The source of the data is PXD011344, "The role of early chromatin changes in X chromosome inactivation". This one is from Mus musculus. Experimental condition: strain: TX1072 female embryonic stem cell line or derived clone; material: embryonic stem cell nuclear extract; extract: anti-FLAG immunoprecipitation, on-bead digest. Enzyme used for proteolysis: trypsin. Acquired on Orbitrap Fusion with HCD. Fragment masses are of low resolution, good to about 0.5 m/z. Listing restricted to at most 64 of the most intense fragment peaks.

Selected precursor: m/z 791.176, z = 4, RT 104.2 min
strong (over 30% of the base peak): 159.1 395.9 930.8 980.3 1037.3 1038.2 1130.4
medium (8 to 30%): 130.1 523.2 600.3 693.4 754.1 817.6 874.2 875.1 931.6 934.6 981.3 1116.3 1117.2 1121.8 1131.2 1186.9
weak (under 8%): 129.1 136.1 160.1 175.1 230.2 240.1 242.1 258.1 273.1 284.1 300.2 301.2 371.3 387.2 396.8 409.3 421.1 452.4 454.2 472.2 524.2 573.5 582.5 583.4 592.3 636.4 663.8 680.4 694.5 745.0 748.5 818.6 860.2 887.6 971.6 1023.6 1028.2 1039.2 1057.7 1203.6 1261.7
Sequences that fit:
* IGEATKPDGTVEQIGHILVNWLPGLNAYR | confident, 99%
Mods: none
Chemical formula: C143H225N39O42
Matched intensity: 63%
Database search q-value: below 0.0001
Organism: Mus musculus
Peaks accounted for: {"175.1": "y1+", "409.3": "y3+", "523.2": "y4+", "636.4": "y5+", "693.4": "y6+", "395.9": "y7++", "452.4": "y8++", "1203.6": "y10+", "300.2": "b3+", "371.3": "b4+", "472.2": "b5+", "600.3": "b6+", "663.8": "b13++", "817.6": "b16++", "874.2": "b17++", "930.8": "b18++", "980.3": "b19++", "1037.3": "b20++", "1130.4": "b21++", "754.1": "b21+++", "1186.9": "b22++", "454.2": "b5-H2O+", "680.4": "b7-NH3+", "136.1": "imm. Y", "159.1": "imm. W", "524.2": "y4+ isotope", "694.5": "y6+ isotope"}